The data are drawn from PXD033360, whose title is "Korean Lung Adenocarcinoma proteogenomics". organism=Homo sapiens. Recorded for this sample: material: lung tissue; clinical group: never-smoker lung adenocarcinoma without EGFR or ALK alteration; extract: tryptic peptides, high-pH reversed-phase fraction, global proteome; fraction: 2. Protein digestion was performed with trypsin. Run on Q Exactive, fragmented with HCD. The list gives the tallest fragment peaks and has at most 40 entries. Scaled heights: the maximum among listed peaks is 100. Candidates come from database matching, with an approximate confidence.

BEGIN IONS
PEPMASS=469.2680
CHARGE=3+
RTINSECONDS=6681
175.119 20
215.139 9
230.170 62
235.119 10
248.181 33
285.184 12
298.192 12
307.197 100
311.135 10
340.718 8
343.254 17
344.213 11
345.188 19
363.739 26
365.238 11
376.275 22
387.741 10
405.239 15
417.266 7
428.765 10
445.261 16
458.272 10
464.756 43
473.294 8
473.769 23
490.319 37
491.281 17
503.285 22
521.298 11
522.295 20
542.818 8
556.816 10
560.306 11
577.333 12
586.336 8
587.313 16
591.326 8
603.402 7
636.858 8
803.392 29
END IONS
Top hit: (tmt)-LC(cam)GQDLNK(tmt)
ID confidence: almost certain
Other candidates: nothing close
Modifications: a TMT 6/10/11-plex tag on the N-terminus, carbamidomethylation on C2 and a TMT 6/10/11-plex tag on K8 | Chemical formula: C54[13C]8H106N14[15N]2O18S | Calculated mass: 1404.7801 Da | Intensity explained: 29% | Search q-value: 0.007 | Protein: UDP-N-acetylglucosamine--dolichyl-phosphate N-acetylglucosaminephosphotransferase (DPAGT1, Q9H3H5) | Location: 41-48 | Observed mass: 1404.782 Da
Fragment ions:
mz,ion
230.17,tag ion
343.25,b1
376.28,y1
473.29,y2-NH3
490.32,y2
503.29,b2
560.31,b3
603.40,y3
803.39,b5